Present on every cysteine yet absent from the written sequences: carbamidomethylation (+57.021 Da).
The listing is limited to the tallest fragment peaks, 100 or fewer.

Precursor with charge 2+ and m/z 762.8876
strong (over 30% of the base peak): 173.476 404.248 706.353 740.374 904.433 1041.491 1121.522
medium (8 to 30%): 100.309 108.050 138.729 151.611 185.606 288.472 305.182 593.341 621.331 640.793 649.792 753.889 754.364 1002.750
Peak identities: 305.182 y3 +GTK, 404.248 y4 +V, 904.433 y9, 1041.491 y10 +H, 649.792 y12(2+) +EQ, 706.353 y13(2+) +L, 621.331 b5, 1121.522 b10, 640.793 y12-H2O(2+), 593.341 a5, 753.889 p-H2O(2+), 754.364 p-NH3(2+)
Candidate: LLEQHGEAQDVGTK, probability 0.45; or ILEQHGEAQDVGTK, probability 0.45
The sequence fits with Ile and with Leu.

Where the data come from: organism=Schizosaccharomyces japonicus. Experimental condition: material: vegetative cells; genotype: Pab2-TurboID fusion; treatment: bait: Pab2-TurboID proximity labeling; extract: streptavidin enrichment of biotinylated proteins. Digestion enzyme: trypsin. Tandem mass spectra were obtained on Orbitrap Fusion by means of HCD fragmentation.